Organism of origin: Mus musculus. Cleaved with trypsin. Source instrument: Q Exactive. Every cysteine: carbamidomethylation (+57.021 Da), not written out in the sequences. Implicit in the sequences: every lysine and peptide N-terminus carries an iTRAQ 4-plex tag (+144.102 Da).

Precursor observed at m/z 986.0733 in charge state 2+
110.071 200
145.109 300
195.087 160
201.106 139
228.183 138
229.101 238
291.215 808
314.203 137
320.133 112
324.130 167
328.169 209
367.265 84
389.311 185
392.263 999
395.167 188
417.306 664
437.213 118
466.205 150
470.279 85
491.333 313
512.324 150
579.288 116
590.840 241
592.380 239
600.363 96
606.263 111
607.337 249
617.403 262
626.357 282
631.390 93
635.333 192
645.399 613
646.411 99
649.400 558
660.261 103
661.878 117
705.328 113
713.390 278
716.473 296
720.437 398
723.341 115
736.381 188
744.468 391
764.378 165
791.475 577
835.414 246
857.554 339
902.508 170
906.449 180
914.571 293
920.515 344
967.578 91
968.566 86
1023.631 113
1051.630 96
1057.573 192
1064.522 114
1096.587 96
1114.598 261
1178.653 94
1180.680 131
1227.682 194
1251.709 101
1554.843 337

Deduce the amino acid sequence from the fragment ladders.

The 2+ precursor at m/z 986.0733 corresponds to a neutral mass of 1970.132 Da.

The y series goes from the C-terminus, and its starting value is water plus a proton (19.018):
y1 291.215: +272.197 = K(+144.10)
y2 392.263: +101.048 = T
y3 491.333: +99.070 = V
y4 592.380: +101.047 = T
y5 649.400: +57.020 = G
y6 720.437: +71.037 = A
y7 791.475: +71.038 = A
y8 920.515: +129.040 = E
y9 1057.573: +137.058 = H
y10 1114.598: +57.025 = G
y11 1227.682: +113.084 = L/I
y(n) 1554.843: +327.161 = a gap, not read here
MH+ minus the last y ion: 416.30 = K(+144.10) with the terminal +144.10

b series, N-terminal end first, starting from the mass of a proton (1.007):
b1 417.306: +416.299 = K(+144.10) with the terminal +144.10
b3 645.399: +228.093 = a gap (could be D + L/I, or E + V, or M + P, or N + N, in either order)
b4 744.468: +99.069 = V
b5 857.554: +113.086 = L/I
b6 914.571: +57.017 = G
b7 1051.630: +137.059 = H
b8 1180.680: +129.050 = E
b9 1251.709: +71.029 = A

These singly charged ions give only part of the sequence: K[gap 228.093]VLGHEAAGTVTK. L stands for leucine or isoleucine, which have the same mass.

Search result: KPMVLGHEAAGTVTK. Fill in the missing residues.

PM weighs 228.093, for the gap of 228.093.
Whole peptide: calculated 1970.135 Da, measured 1970.132.

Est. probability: 0.99
Marked peaks:
m/z 291.215: y1
m/z 392.263: y2
m/z 491.333: y3
m/z 592.380: y4
m/z 649.400: y5
m/z 720.437: y6
m/z 791.475: y7
m/z 920.515: y8
m/z 1057.573: y9
m/z 1114.598: y10
m/z 1227.682: y11
m/z 1554.843: y14
m/z 417.306: b1
m/z 645.399: b3
m/z 744.468: b4
m/z 857.554: b5
m/z 914.571: b6
m/z 1051.630: b7
m/z 1180.680: b8
m/z 590.840: b8++
m/z 1251.709: b9
m/z 626.357: b9++
m/z 661.878: b10++
m/z 631.390: y5-H2O
m/z 902.508: y8-H2O
m/z 1096.587: y10-H2O
m/z 389.311: a1
m/z 617.403: a3
m/z 716.473: a4
m/z 1023.631: a7
m/z 195.087: int GH
m/z 201.106: int PM-CO
m/z 229.101: int PM
m/z 324.130: int GHE
m/z 328.169: int PMV
m/z 395.167: int GHEA
m/z 437.213: int LGHE
m/z 635.333: int PMVLGH
m/z 110.071: immonium H
m/z 145.109: intact tag